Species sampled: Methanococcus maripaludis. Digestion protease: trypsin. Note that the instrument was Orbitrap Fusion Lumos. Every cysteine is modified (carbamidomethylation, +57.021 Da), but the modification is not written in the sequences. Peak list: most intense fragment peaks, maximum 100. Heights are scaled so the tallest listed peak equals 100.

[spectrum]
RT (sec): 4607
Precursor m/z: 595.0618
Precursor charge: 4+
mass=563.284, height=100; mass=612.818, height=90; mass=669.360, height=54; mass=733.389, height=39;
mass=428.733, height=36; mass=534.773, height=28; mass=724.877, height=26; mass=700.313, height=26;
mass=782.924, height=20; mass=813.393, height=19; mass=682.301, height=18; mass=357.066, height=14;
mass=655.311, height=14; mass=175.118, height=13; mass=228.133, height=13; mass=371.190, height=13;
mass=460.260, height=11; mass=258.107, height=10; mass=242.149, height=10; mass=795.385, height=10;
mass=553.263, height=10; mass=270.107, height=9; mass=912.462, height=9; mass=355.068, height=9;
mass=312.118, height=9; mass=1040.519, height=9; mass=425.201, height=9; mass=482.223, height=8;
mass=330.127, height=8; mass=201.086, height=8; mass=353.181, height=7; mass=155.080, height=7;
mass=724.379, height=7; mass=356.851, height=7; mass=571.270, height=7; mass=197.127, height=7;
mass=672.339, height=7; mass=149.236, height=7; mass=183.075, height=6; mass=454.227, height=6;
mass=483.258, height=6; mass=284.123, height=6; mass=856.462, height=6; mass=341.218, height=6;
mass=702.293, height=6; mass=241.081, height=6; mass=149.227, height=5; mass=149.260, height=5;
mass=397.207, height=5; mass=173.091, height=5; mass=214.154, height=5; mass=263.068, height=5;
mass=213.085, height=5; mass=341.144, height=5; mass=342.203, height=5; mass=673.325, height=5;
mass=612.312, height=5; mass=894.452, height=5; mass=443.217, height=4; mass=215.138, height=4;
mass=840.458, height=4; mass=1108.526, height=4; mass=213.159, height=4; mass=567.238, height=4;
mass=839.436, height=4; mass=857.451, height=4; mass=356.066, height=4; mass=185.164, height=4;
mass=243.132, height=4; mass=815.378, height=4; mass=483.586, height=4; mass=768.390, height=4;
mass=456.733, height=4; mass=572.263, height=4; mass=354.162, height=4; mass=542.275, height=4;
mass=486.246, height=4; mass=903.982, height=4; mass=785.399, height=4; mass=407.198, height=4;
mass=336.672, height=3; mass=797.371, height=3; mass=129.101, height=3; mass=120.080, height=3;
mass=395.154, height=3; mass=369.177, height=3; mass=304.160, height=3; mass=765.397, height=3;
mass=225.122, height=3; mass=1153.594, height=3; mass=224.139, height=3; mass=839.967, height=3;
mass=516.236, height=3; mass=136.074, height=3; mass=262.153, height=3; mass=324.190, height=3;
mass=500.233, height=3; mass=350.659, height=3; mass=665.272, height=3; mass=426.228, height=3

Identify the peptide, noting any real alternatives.
#1 EAELQEIVQLVGPDALPDRER, probability 99%

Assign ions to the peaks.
{"155.080": "int. GP", "173.091": "a2", "175.118": "y1", "183.075": "b2-H2O", "185.164": "int. IV-CO", "201.086": "b2", "213.085": "int. PD", "213.159": "int. IV", "214.154": "int. LQ-CO", "215.138": "int. EL-CO", "225.122": "int. EL-H2O", "228.133": "int. VQ", "242.149": "int. LQ", "243.132": "int. EL", "258.107": "int. QE", "270.107": "int. GPD", "284.123": "int. PDA", "304.160": "y2", "312.118": "b3-H2O", "324.190": "int. EIV-H2O", "330.127": "b3", "336.672": "y5++", "341.144": "int. GPDA", "341.218": "int. IVQ", "342.203": "int. EIV", "353.181": "int. ELQ-H2O", "356.851": "y9+++", "369.177": "int. VGPD", "371.190": "int. ELQ", "397.207": "int. PDAL", "425.201": "b4-H2O", "428.733": "y7++", "460.260": "y3", "486.246": "y8++", "500.233": "int. ELQE", "534.773": "y9++", "553.263": "b5-H2O", "563.284": "y10++", "571.270": "b5", "612.818": "y11++", "655.311": "y5-NH3", "669.360": "y12++", "672.339": "y5", "682.301": "b6-H2O", "700.313": "b6", "724.379": "y13-H2O++", "724.877": "y13-NH3++", "733.389": "y13++", "768.390": "y6-NH3", "782.924": "y14++", "785.399": "a7", "795.385": "b7-H2O", "813.393": "b7", "839.436": "y7-NH3", "856.462": "y7", "894.452": "b8-H2O", "903.982": "y16++", "912.462": "b8", "1040.519": "b9", "1108.526": "y10-NH3", "1153.594": "b10"}

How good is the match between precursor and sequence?
Error -4.4 ppm vs. calculated m/z 595.0644.

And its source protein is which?
A-type ATP synthase subunit A (atpA, Q6LYE7), residues 467 to 487.

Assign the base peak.
The ion at m/z 563.284 is y10++, corresponding to the last 10 residues (GPDALPDRER), charge 2+.

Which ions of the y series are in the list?
y1, y2, y3, y5, y7, y8, y9, y10, y11, y12, y13, y14 and y16.